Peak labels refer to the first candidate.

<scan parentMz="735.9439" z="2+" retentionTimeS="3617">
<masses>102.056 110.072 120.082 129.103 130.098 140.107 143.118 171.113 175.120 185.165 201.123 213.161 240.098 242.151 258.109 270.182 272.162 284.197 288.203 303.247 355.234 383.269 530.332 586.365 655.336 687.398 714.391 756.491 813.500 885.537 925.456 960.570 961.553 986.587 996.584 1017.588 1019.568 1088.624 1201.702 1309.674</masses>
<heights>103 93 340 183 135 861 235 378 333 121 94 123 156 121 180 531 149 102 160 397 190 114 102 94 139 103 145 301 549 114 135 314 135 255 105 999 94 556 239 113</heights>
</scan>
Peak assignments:
y1 175.120
y2 288.203
y4 586.365
y7 813.500
y8 960.570
y9 1017.588
y10 1088.624
y11 1201.702
b2 171.113
b3 270.182
b4 383.269
b10 885.537
a2 143.118
VL-CO internal 185.165
VL internal 213.161
LAG internal 242.151
VLA internal 284.197
immonium F 120.082
Matches:
  AVVLAGFGGLNK(prop)LR | probable
Mods: propionylation on K12
Mass error: +1.0 ppm
Matched intensity: 57%
Backbone bonds with an ion: 9 of 13
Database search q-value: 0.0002
Protein match: Synaptic vesicle membrane protein VAT-1 homolog-like (VAT1L, Q9HCJ6)
Taxon: Homo sapiens
Order not fixed by the main ion series: A1-V2, G8-L10, N11-K12

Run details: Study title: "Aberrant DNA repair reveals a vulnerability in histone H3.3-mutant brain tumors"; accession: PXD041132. The sample analysed here came from Homo sapiens. Enzymatic digestion was performed using trypsin. Fragmentation: HCD; instrument: Q Exactive HF.